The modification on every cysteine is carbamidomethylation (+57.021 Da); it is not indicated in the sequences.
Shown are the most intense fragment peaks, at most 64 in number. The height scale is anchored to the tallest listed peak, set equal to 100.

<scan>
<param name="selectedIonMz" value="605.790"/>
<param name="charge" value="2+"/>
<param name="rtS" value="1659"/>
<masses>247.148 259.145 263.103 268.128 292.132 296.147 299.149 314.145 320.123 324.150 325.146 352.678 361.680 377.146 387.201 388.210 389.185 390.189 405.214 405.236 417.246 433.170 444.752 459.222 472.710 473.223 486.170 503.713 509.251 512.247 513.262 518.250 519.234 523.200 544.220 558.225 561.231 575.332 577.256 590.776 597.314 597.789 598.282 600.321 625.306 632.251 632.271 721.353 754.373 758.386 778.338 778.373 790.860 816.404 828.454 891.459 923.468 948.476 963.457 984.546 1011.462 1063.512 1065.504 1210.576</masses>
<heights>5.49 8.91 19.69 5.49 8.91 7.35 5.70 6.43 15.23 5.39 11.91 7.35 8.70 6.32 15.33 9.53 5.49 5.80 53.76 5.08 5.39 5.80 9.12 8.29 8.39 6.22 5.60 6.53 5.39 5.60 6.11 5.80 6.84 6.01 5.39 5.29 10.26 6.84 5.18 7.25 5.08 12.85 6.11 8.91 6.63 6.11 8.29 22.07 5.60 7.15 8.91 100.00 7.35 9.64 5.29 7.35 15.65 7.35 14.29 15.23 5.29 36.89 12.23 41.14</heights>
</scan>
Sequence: FN(+0.98)GIGPYQDAK (prob. 99%)
PTMs: deamidation on N2
Molecular formula: C55H79N13O18
Calculated mass: 1209.5666 Da
Explained intensity: 36%
Bonds covered: 5 of 10
Species: Brucella abortus
Neutral mass: 1209.565 Da
Marked peaks: 263.103: b2 | 292.132: a3 | 320.123: b3 | 389.185: PYQ internal | 721.353: y6 | 778.373: y7 | 891.459: y8 | 948.476: y9 | 1063.512: y10 | 1210.576: p

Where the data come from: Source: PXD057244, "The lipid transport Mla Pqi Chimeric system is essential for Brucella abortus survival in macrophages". Organism(s): Brucella abortus. Conditions of this sample: material: cell lysate; extract: Strep-tag affinity pull-down of MpcA (MagStrep XT beads). Proteins were digested with trypsin. MS used: timsTOF Pro.